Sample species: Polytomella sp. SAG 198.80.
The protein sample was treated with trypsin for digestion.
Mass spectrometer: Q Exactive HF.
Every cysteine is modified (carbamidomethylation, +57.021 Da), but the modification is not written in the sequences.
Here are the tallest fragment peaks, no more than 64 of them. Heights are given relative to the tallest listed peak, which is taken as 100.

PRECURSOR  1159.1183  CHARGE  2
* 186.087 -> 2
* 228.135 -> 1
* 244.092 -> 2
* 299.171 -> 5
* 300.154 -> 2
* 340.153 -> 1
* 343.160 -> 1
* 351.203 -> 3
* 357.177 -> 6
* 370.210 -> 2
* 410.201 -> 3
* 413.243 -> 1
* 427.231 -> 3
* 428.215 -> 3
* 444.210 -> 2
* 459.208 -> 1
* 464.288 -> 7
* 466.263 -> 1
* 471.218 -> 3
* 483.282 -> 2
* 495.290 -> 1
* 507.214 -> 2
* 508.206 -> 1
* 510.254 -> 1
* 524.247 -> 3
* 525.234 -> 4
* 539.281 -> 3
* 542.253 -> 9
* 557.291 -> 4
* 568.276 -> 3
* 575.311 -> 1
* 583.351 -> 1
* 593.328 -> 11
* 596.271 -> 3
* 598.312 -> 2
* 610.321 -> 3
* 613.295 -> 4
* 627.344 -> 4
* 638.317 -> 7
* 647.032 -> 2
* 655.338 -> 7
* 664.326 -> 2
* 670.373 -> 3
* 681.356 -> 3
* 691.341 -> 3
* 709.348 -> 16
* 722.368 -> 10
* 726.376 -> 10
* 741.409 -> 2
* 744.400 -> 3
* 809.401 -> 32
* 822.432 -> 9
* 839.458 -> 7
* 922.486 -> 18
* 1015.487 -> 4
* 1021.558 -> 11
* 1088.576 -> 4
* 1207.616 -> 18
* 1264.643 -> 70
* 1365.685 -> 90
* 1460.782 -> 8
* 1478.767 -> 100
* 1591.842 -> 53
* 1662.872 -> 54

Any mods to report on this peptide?
No modification to report.

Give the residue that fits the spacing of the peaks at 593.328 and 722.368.
The residue matching the gap of 129.040 is glutamate (E), residue mass 129.043.

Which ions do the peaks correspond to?
1478.767: y14
1365.685: y13
1264.643: y12
1591.842: y15
809.401: y7
922.486: y8
1207.616: y11
709.348: b7-NH3
1021.558: y9
593.328: y5
726.376: b7
722.368: y6
542.253: b5
822.432: b8-NH3
464.288: y4
638.317: b6-NH3
655.338: b6
839.458: b8
357.177: internal-LQD
299.171: b3
525.234: b5-NH3
627.344: a6
471.218: internal-NLQD
524.247: b5-H2O
428.215: internal-QDIA
351.203: y3
410.201: b4-NH3
427.231: b4
186.087: b2
244.092: internal-QD
300.154: internal-DIA
459.208: internal-ISEE
575.311: y5-H2O
343.160: internal-GGEV
228.135: internal-NL

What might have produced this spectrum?
ANLQDIAILTGGEVISEELGFK
Est. probability: 0.99

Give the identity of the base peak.
For m/z 1478.767, the assignment is y14: the last 14 residues (LTGGEVISEELGFK), charge 1+.

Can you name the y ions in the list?
y3, y4, y5, y6, y7, y8, y9, y11, y12, y13, y14 and y15.

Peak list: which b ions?
b2, b3, b4, b5, b6, b7 and b8.

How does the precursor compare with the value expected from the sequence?
The theoretical value, m/z 1159.1179, yields a relative error of +0.3 ppm.